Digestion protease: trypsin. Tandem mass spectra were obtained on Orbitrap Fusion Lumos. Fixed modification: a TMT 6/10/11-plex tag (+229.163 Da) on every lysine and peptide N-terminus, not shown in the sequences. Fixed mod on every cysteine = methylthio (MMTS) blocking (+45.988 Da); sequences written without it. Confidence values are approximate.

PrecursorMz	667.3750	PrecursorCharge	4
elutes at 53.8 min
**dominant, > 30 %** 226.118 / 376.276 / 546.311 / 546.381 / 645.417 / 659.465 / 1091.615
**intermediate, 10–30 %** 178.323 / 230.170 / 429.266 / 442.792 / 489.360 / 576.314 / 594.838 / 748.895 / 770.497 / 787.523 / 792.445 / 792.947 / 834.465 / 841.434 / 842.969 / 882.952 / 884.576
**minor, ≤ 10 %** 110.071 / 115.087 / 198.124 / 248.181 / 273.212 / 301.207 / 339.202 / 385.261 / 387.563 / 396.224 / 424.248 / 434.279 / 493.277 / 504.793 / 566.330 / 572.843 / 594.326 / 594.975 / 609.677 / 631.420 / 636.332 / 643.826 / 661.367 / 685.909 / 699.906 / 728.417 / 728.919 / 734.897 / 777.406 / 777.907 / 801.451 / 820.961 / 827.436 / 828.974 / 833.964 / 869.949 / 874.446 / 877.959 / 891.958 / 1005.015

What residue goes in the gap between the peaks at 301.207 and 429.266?
Measured gap 128.059 versus residue mass 128.059: a match to glutamine (Q).

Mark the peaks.
| m/z | ion |
|---|---|
| 198.12 | internal-QP-CO |
| 226.12 | internal-QP |
| 230.17 | whole tag |
| 273.21 | a1 |
| 301.21 | b1 |
| 339.20 | internal-PQL |
| 376.28 | y1 |
| 396.22 | internal-PLGQ |
| 429.27 | b2 |
| 434.28 | y6-NH3^2 |
| 442.79 | y6^2 |
| 489.36 | y2 |
| 493.28 | internal-PPLGQ |
| 504.79 | b7^2 |
| 546.31 | b8-H3PO4^2 |
| 546.38 | y3 |
| 594.33 | internal-PPLGQT |
| 594.84 | b9-H3PO4^2 |
| 643.83 | b9^2 |
| 659.47 | y4 |
| 699.91 | b11-H3PO4^2 |
| 728.42 | b12-H3PO4^2 |
| 728.92 | b12-H3PO4^2 M+1 |
| 748.90 | b11^2 |
| 770.50 | y5-NH3 |
| 777.41 | b12^2 |
| 777.91 | b12^2 M+1 |
| 787.52 | y5 |
| 792.45 | b13-H3PO4^2 |
| 792.95 | b13-H3PO4^2 M+1 |
| 841.43 | b13^2 |
| 842.97 | b14-H3PO4^2 |
| 882.95 | b14-H2O^2 |
| 884.58 | y6 |
| 891.96 | b14^2 |
| 1091.62 | b8-H3PO4 |

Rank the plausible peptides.
  AQPPRTQT[Phospho]PPLGQTPQLGLK: 95%

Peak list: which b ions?
b1, b2, b7, b9, b11, b12, b13 and b14.

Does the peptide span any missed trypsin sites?
Yes, 1: after R5.